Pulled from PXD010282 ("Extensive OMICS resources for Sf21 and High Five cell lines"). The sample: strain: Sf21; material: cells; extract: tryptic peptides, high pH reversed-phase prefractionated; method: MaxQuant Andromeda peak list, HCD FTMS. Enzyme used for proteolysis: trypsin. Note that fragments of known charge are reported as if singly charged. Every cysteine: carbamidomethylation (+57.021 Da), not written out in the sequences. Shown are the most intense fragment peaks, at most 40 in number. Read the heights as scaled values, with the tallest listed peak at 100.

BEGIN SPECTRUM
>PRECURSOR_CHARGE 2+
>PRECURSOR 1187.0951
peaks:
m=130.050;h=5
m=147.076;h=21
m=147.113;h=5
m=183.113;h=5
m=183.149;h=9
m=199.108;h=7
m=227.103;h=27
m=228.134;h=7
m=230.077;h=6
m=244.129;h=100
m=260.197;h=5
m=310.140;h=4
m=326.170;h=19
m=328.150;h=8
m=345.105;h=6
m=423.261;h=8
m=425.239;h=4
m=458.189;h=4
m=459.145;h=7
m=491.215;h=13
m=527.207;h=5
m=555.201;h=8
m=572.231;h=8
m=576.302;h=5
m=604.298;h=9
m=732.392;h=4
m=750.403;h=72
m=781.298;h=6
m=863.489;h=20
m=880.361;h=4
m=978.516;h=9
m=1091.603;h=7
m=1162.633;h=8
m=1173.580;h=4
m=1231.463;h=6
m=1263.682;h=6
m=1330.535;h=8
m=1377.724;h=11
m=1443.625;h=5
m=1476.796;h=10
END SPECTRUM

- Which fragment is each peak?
  y1 +K at 147.113; y2 +L at 260.197; y3 +Y at 423.261; y6 +PTE at 750.403; y7 +I at 863.489; y8 +D at 978.516; y9 +L at 1091.603; y10 +A at 1162.633; y11 +T at 1263.682; y12 +N at 1377.724; y13 +V at 1476.796; b2 +LN at 228.134; b4 +DD at 458.189; b5 +N at 572.231; y6-H2O at 732.392; b5-NH3 at 555.201; b7-NH3 at 781.298; b8-NH3 at 880.361; internal PT at 199.108; internal PE at 227.103; internal ND at 230.077; internal PTE-H2O at 310.140; internal PEV at 326.170; internal PTE at 328.150; internal NDD at 345.105; internal PEVV at 425.239; internal NDDN at 459.145; internal PTEY at 491.215; internal PTEYL at 604.298

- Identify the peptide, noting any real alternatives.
  LNDDNPEVVNTALDIPTEYLK (confidence 99%)